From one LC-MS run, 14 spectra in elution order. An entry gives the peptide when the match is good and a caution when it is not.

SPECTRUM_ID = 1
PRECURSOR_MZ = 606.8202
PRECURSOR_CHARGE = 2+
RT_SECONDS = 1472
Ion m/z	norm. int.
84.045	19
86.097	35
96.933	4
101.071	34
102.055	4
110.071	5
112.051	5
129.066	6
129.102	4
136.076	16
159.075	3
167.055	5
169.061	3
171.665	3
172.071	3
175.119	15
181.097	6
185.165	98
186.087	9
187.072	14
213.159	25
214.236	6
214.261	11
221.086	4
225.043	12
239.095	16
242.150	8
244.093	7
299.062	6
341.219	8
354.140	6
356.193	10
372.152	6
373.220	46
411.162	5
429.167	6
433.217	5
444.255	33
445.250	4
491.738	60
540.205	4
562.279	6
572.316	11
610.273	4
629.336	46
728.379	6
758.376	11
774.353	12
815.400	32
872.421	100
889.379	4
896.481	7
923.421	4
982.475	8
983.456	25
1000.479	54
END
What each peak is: imm(E-H2O) (84.045) | imm(L/I) (86.097) | imm(Q) (101.071) | imm(E) (102.055) | int(GE-CO) (159.075) | int(GE-H2O) (169.061) | y1 (175.119) | a2 (185.165) | int(QG) (186.087) | int(GE) (187.072) | b2 (213.159) | int(IQ) (242.150) | int(GGE) (244.093) | b3 (341.219) | y3-NH3 (356.193) | int(QGGE) (372.152) | y3 (373.220) | y4 (444.255) | y10-H2O 2+ (491.738) | y5 (572.316) | y6 (629.336) | y7 (758.376) | y8 (815.400) | y9 (872.421) | y10-H2O (982.475) | y10-NH3 (983.456) | y10 (1000.479)
Hits:
1. VIQGGEGQAPTR	0.90
2. VLQGGEGQAPTR	0.10
The I/L forms fit the peaks equally well.

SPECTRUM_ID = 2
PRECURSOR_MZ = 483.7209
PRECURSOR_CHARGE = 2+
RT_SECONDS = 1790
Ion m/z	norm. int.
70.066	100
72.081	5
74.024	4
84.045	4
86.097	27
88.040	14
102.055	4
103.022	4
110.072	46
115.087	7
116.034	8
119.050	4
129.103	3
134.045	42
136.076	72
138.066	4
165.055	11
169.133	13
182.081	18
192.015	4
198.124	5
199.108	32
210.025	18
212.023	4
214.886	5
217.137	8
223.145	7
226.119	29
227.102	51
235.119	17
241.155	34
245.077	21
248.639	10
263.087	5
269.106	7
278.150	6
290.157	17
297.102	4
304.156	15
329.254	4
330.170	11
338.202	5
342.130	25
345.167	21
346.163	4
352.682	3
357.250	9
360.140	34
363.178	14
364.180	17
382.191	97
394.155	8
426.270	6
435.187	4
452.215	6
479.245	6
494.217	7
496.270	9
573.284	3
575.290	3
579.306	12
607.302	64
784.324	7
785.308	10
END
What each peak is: imm(P) (70.066) | imm(E-H2O) (84.045) | imm(L/I) (86.097) | imm(D) (88.040) | imm(E) (102.055) | imm(H) (110.072) | y1-H2O (116.034) | y1 (134.045) | int(PQ-CO) (198.124) | int(PE-CO) (199.108) | a2 (217.137) | int(PQ) (226.119) | int(PE) (227.102) | int(HP) (235.119) | y2-H2O (245.077) | y2 (263.087) | int(MH) (269.106) | b5 2+ (304.156) | y3-H2O (342.130) | b6 2+ (352.682) | y3 (360.140) | int(HPQ) (363.178) | b3-H2O (364.180) | b3 (382.191) | int(PQPE) (452.215) | b4 (479.245) | int(MHPQ) (494.217) | a5 (579.306) | b5 (607.302)
Hits:
1. LMHPQPED	0.95

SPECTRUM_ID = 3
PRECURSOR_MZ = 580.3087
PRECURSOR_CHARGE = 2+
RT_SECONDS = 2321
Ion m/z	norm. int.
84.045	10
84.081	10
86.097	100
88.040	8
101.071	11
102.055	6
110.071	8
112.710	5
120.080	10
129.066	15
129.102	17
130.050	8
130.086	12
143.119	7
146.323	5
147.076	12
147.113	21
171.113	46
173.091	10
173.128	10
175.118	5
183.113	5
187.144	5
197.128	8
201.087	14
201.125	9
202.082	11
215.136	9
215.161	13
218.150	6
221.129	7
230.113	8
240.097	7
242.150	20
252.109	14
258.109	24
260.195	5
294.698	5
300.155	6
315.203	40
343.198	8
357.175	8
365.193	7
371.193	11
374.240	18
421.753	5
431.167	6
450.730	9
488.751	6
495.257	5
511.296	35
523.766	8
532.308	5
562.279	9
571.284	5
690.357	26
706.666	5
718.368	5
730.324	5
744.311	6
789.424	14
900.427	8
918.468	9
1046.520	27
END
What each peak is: imm(E-H2O) (84.045) | imm(K-NH3) (84.081) | imm(L/I) (86.097) | int(GA-CO) (101.071) | imm(E) (102.055) | imm(H) (110.071) | int(GA) (129.066) | y1-H2O (129.102) | y1-NH3 (130.086) | a2 (143.119) | y1 (147.113) | b2 (171.113) | int(AE-CO) (173.091) | int(AE) (201.087) | int(GAE-H2O) (240.097) | b3 (242.150) | int(GAE) (258.109) | y2 (260.195) | int(AEV) (300.155) | a4 (343.198) | int(GAEV) (357.175) | b4 (371.193) | y3 (374.240) | int(YH[+15.9949]N) (431.167) | y7-H2O 2+ (450.730) | y8 2+ (495.257) | y9 2+ (523.766) | y5 (690.357) | y6 (789.424) | b8 (900.427) | y7 (918.468) | y9 (1046.520)
Hits:
1. IGAEVYH[+15.9949]NLK	0.50

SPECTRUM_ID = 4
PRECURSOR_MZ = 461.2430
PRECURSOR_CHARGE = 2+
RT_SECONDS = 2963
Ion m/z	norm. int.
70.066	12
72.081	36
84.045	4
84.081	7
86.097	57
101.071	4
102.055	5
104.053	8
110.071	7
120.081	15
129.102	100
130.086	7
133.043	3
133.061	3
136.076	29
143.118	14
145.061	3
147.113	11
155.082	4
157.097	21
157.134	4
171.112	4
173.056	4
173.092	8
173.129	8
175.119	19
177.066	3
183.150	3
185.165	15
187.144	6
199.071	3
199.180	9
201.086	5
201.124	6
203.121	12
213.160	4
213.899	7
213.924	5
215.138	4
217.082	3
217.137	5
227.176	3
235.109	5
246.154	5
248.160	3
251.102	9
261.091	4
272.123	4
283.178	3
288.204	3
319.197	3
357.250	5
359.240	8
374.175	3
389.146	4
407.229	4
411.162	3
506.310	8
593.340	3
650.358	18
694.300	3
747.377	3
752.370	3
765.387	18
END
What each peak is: imm(V) (72.081) | imm(L/I) (86.097) | imm(F) (120.081) | a2 (129.102) | int(GS) (145.061) | b2 (157.097) | int(DG) (173.056) | y1 (175.119) | int(SF) (235.109) | y2 (246.154) | b3 (272.123) | y3 (359.240) | y4 (506.310) | y5 (593.340) | y6 (650.358) | b8 (747.377) | y7 (765.387)
Hits:
1. GVDGSFLAR	0.99

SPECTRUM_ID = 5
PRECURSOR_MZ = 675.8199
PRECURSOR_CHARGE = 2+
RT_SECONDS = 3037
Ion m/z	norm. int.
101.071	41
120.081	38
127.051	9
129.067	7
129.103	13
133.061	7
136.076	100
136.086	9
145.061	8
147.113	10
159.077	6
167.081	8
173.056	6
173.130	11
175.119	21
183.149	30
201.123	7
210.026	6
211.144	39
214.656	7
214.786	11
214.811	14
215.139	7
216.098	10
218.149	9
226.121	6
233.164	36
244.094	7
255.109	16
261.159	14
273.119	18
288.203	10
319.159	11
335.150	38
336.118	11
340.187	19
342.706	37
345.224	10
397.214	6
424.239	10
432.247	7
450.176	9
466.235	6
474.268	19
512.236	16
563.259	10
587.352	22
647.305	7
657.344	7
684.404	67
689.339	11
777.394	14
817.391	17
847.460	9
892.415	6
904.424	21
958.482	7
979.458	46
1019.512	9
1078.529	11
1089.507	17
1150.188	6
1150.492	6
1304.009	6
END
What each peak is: imm(Q) (101.071) | b2-H2O (127.051) | b2 (145.061) | y1 (175.119) | b3-H2O (255.109) | b3 (273.119) | y2 (335.150) | y3 (450.176) | y4 (563.259) | y11 2+ (647.305) | y6 (777.394) | y7 (892.415) | y8 (979.458) | y9 (1078.529)
Hits:
1. GSQVSDTLLDC[+57.0215]R	0.99

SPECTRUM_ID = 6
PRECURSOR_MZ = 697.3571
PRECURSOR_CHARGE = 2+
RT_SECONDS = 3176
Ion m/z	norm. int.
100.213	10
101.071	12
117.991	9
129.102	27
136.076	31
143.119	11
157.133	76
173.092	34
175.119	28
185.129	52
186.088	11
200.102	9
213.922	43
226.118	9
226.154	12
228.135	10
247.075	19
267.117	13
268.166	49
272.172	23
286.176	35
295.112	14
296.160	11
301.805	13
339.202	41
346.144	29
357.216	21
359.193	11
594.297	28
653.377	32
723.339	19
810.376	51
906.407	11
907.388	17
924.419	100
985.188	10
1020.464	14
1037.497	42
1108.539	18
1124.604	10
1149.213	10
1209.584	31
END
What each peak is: a2 (157.133) | int(TA) (173.092) | y1 (175.119) | b2 (185.129) | int(LN) (228.135) | b3-H2O (268.166) | b3 (286.176) | b4-H2O (339.202) | b4 (357.216) | y5 (594.297) | y6 (723.339) | y7 (810.376) | y8-H2O (906.407) | y8-NH3 (907.388) | y8 (924.419) | y9-NH3 (1020.464) | y9 (1037.497) | y10 (1108.539) | y11 (1209.584)
Hits:
1. AITALNSESNFAR	0.99

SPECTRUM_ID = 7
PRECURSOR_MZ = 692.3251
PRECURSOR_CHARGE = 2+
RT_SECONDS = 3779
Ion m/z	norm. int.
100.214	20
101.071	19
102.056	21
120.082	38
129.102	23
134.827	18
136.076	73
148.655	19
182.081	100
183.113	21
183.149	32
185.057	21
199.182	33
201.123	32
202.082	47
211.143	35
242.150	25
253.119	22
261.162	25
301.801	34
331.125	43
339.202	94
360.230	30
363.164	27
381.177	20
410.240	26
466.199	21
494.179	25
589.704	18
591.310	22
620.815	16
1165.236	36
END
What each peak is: imm(Q) (101.071) | imm(E) (102.056) | imm(Y) (136.076) | y1 (182.081) | b2-NH3 (185.057) | b2 (202.082) | y2 (253.119) | b3 (331.125) | int(PIQ) (339.202) | y3-H2O (363.164) | y3 (381.177) | int(PIQA) (410.240) | y5 (591.310)
Hits:
1. NSEYVAEPIQAY	0.99

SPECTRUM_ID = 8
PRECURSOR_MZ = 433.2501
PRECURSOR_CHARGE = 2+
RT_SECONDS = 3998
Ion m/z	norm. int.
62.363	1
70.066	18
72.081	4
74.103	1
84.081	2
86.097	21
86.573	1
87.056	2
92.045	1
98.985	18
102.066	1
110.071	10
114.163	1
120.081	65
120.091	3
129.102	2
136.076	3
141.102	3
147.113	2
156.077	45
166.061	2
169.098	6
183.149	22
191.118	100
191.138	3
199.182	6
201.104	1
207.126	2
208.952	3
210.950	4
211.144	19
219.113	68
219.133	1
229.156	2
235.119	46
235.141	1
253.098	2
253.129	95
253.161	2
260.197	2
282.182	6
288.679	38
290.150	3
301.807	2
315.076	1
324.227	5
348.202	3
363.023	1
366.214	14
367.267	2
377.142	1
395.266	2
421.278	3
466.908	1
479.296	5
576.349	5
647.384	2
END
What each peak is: imm(P) (70.066) | imm(L/I) (86.097) | imm(H) (110.071) | imm(F) (120.081) | int(AP-CO) (141.102) | y1 (156.077) | int(AP) (169.098) | int(PI-CO) (183.149) | a2 (191.118) | b2-H2O (201.104) | int(PI) (211.144) | b2 (219.113) | y2-H2O (235.119) | y2 (253.129) | int(API) (282.182) | y5 2+ (288.679) | b3 (290.150) | int(PIL) (324.227) | y3-H2O (348.202) | y3 (366.214) | int(APIL) (395.266) | int(PILP) (421.278) | y4 (479.296) | y5 (576.349) | y6 (647.384)
Hits:
1. AFAPILPH	0.99

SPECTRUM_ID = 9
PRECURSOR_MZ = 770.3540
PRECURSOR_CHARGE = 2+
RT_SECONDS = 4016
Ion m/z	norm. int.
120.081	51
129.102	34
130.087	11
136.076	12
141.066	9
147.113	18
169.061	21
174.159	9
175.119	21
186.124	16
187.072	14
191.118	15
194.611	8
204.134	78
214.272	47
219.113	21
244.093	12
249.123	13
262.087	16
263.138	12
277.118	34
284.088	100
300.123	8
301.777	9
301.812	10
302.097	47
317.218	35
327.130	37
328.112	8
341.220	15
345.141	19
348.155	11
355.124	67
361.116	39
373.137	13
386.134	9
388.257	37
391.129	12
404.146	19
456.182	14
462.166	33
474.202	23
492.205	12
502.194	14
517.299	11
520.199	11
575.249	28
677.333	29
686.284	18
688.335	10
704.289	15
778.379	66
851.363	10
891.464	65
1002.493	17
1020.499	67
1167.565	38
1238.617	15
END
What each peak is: imm(F) (120.081) | y1-H2O (129.102) | y1-NH3 (130.087) | y1 (147.113) | b2-H2O (169.061) | y2-H2O (186.124) | b2 (187.072) | int(AF-CO) (191.118) | y2 (204.134) | int(AF) (219.113) | int(GDA) (244.093) | int(FE-CO) (249.123) | int(TC[+57.0215]) (262.087) | int(FE) (277.118) | b3-H2O (284.088) | b3 (302.097) | y3 (317.218) | a4 (345.141) | int(AFE) (348.155) | b4-H2O (355.124) | int(C[+57.0215]EA) (361.116) | b4 (373.137) | y4 (388.257) | int(TC[+57.0215]E) (391.129) | int(TC[+57.0215]EA) (462.166) | int(C[+57.0215]EAI) (474.202) | b5-H2O (502.194) | y5 (517.299) | b5 (520.199) | y6 (677.333) | y7 (778.379) | y8 (891.464) | y9-H2O (1002.493) | y9 (1020.499) | y10 (1167.565) | y11 (1238.617)
Hits:
1. EGDAFELTC[+57.0215]EAIGK	0.99

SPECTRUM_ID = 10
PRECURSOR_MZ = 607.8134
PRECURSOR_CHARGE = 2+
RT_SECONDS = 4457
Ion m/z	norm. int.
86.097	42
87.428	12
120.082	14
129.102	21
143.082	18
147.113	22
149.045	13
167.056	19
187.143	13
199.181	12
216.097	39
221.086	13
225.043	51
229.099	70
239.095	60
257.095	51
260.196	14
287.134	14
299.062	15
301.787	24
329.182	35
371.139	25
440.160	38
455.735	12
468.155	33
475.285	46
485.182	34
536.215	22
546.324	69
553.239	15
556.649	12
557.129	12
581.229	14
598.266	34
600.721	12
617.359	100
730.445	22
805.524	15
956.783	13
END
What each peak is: imm(L/I) (86.097) | y1-H2O (129.102) | int(AA) (143.082) | y1 (147.113) | int(SQ) (216.097) | a2 (229.099) | b2 (257.095) | y2 (260.196) | int(ASQ) (287.134) | int(SQL) (329.182) | b3 (371.139) | b4-NH3 (468.155) | y4 (475.285) | b4 (485.182) | y5 (546.324) | b5 (598.266) | y6 (617.359) | y7 (730.445)
Hits:
1. C[+39.9949]LNNLAASQLK	0.75

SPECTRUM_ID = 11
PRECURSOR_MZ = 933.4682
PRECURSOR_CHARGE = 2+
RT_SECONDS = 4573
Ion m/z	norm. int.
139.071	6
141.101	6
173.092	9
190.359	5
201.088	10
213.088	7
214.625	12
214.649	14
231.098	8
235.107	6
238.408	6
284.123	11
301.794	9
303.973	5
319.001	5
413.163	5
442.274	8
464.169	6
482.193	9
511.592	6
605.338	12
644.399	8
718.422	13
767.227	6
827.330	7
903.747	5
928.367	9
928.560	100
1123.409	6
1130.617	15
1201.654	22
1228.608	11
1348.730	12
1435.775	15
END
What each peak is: a2 (173.092) | b2 (201.088) | int(DP) (213.088) | int(TE) (231.098) | int(SF) (235.107) | b3-H2O (284.123) | b4-H2O (413.163) | y4 (442.274) | y5 (605.338) | y6 (718.422) | y8 (928.560) | y10 (1130.617) | y11 (1201.654) | y12 (1348.730)
Hits:
1. EATESFASDPILYRPVA	0.99

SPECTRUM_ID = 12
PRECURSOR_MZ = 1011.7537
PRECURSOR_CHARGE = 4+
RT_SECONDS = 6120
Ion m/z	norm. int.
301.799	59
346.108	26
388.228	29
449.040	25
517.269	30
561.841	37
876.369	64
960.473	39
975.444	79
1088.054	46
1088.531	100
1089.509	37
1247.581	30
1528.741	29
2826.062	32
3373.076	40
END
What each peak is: y3 (388.228) | y4 (517.269) | y7 (876.369) | b15 2+ (960.473) | y8 (975.444) | b18 2+ (1088.054) | y9 (1088.531) | b12-H2O (1528.741)
Hits:
1. KKWIHC[+57.0215]FEGVTC[+57.0215]IIFIAALSAYDMVLVEDDEVNR isolated at M+2	0.60

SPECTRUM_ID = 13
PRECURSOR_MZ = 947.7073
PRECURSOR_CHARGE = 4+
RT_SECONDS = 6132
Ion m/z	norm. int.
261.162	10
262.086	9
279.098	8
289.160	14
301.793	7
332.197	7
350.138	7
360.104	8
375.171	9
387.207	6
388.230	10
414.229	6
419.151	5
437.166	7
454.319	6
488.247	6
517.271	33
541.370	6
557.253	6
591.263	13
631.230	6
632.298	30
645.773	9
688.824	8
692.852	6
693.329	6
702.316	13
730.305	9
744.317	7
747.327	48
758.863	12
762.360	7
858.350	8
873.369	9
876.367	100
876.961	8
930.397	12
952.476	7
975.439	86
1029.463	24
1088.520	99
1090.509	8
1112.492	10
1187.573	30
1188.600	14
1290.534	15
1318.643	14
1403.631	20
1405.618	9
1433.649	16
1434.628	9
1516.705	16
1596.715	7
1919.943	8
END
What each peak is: int(IF) (261.162) | int(TC[+57.0215]) (262.086) | int(YD) (279.098) | y2 (289.160) | int(FIA) (332.197) | int(EDD) (360.104) | int(TC[+57.0215]I) (375.171) | int(C[+57.0215]II) (387.207) | y3 (388.230) | int(SAYD) (437.166) | y4 (517.271) | y5 (632.298) | b10 2+ (645.773) | b11 2+ (702.316) | y6-NH3 (730.305) | b5 (744.317) | y6 (747.327) | b12 2+ (758.863) | y7-H2O (858.350) | b6 (873.369) | y7 (876.367) | b7 (930.397) | y8 (975.439) | b8 (1029.463) | y9 (1088.520) | b9-H2O (1112.492) | y10 (1187.573) | b10 (1290.534) | y11 (1318.643) | b11 (1403.631) | y12 (1433.649) | b12 (1516.705) | y13 (1596.715)
Hits:
1. WIHC[+57.0215]FEGVTC[+57.0215]IIFIAALSAYDMVLVEDDEVNR isolated at M+2	0.99

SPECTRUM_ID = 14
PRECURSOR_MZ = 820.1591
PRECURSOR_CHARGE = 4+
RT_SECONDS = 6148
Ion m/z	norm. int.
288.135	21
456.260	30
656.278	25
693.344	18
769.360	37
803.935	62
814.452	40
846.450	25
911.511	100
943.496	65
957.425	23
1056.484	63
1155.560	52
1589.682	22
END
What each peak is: int(TW) (288.135) | y8 2+ (456.260) | b6 (656.278) | b7 (769.360) | y7 (814.452) | y8 (911.511) | y26 3+ (943.496) | b9 (957.425) | b10 (1056.484)
Hits:
1. FGENHAIMGVAFTWVM[+15.9949]ALAC[+57.0215]AAPPLVGWSR isolated at M+2	0.50
2. FGENHAIMGVAFTW[+15.9949]VMALAC[+57.0215]AAPPLVGWSR isolated at M+2	0.10
Same sequence; the site is what is uncertain.

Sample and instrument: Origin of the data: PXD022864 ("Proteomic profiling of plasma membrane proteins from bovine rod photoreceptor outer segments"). Species listed for the study: Bos taurus and Mus musculus. Proteomic profiling of photoreceptor outer segment plasma membrane proteins using label-free quantitation. These runs are mouse retina serial sections (protein distribution across retinal layers) and mouse rod outer segment absolute quantification runs. Sample conditions: material: retina serial section; section number: 4. Enzymatic digestion was performed using trypsin. Mass spectrometer: Q Exactive HF. Fragmentation method: HCD.